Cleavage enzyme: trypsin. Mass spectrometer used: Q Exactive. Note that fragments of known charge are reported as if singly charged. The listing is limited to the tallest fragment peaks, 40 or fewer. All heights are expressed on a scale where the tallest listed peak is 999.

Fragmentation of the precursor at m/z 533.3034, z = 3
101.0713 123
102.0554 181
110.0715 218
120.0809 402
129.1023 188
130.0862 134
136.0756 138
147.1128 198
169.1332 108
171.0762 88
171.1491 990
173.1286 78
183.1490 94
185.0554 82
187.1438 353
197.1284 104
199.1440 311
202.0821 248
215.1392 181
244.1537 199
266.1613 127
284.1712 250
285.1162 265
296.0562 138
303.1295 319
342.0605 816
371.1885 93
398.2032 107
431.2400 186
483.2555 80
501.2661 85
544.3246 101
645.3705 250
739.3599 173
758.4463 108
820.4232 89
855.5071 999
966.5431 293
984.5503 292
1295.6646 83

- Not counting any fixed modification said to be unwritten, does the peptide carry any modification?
  No reportable modification.

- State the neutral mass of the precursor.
  Applying (m/z − 1.00728) × 3 yields 1596.888 Da.

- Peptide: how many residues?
  Length: 14 residues.

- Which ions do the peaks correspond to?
  y1: 147.1128
y2: 284.1712
y3: 431.2400
y4: 544.3246
y5: 645.3705
y7: 855.5071
y8: 984.5503
b2: 199.1440
b5: 501.2661
y1-H2O: 129.1023
y1-NH3: 130.0862
y2-H2O: 266.1613
y8-H2O: 966.5431
b5-H2O: 483.2555
a2: 171.1491
int TI-CO: 187.1438
int TI-H2O: 197.1284
int SN: 202.0821
int TI: 215.1392
int SNT: 303.1295
E immonium: 102.0554
H immonium: 110.0715
F immonium: 120.0809

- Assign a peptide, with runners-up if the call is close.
  * VVSNTIEPLTLFHK [fairly confident, 90%]
* VVSNTIEPITLFHK [doubtful, 10%]

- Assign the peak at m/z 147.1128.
  Identity of m/z 147.1128: y1 - the last residue (K), charge 1+.

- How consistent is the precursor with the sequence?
  theoretical_mz=533.3031; error=+0.5 ppm.

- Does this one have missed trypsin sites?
  Missed cleavages: none.

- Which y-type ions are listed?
  y1, y2, y3, y4, y5, y7 and y8.